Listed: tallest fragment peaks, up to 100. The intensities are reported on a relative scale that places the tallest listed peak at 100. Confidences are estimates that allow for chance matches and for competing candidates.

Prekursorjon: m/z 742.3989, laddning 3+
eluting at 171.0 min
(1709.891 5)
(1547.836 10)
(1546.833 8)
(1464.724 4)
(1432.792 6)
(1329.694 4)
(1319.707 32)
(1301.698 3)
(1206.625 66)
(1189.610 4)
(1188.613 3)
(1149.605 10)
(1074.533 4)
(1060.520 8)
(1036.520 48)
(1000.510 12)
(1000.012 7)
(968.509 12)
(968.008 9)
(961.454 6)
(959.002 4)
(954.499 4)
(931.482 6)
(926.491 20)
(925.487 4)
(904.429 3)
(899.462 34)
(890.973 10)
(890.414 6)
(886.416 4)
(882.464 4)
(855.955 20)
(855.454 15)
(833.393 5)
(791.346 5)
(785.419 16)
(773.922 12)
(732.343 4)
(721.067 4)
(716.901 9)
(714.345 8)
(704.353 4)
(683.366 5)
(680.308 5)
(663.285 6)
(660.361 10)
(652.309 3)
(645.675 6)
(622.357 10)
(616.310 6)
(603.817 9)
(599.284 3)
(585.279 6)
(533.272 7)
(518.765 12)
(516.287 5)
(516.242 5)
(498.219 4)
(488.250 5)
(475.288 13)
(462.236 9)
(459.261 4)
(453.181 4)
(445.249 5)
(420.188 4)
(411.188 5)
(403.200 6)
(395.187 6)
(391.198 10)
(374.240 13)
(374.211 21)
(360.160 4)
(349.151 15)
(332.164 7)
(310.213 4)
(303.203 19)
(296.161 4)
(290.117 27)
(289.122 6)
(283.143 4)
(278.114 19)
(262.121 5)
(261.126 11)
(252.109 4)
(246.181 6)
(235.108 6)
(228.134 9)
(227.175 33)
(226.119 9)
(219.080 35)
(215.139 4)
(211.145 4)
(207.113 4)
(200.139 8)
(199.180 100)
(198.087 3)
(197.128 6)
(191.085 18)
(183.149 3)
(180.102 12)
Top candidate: LIM(ox)AAYNLLGLHNYFTAGVK
Confidence in the match: 99%
Molecular formula: C104H161N25O27S | Theoretical neutral mass: 2224.1714 Da | Mass error: +1.5 ppm | Bond coverage: 17 of 19 | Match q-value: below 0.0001 | Order not fixed by the main ion series: V19-K20
Peak annotations: {"M(ox)A-28 internal": 191.085, "a2": 199.180, "NL-28 internal": 200.139, "AY-28 internal": 207.113, "M(ox)A internal": 219.080, "b2": 227.175, "NL internal": 228.134, "AY internal": 235.108, "y2": 246.181, "HN internal": 252.109, "IM(ox) internal": 261.126, "YN internal": 278.114, "M(ox)AA internal": 290.117, "y3": 303.203, "b3-64": 310.213, "IM(ox)A internal": 332.164, "AYN internal": 349.151, "b3": 374.211, "y4": 374.240, "YNL internal": 391.198, "IM(ox)AA internal": 403.200, "AAYN internal": 420.188, "b4": 445.249, "M(ox)AAY internal": 453.181, "AYNL internal": 462.236, "y5": 475.288, "b5": 516.287, "y9^2": 518.765, "y11^2": 603.817, "y6": 622.357, "y12^2": 660.361, "y13^2": 716.901, "precursor-64^3": 721.067, "y14^2": 773.922, "y7": 785.419, "y15^2": 855.454, "y15^2 iso1": 855.955, "y16-17^2": 882.464, "y16^2": 890.973, "y8": 899.462, "y18-64^2": 968.008, "y18-64^2 iso1": 968.509, "y18^2": 1000.012, "y18^2 iso1": 1000.510, "y9": 1036.520, "y10": 1149.605, "y11-18": 1188.613, "y11-17": 1189.610, "y11": 1206.625, "y12-18": 1301.698, "y12": 1319.707, "y13": 1432.792, "y14": 1546.833, "y14 iso1": 1547.836, "y15": 1709.891}

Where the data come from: The sample was obtained from Chlorobaculum tepidum TLS. Lysis in S-TRAP buffer, TCEP/IAA, S-TRAP digestion, C18 desalting; nanoLC (C18, 45 min gradient for globules, 180 min for cells) on Orbitrap Fusion Lumos, DDA, HCD. Conditions of this sample: material: whole cell lysate; time: 20 hours post incubation. The proteins had been digested by trypsin. The fragments were produced by HCD.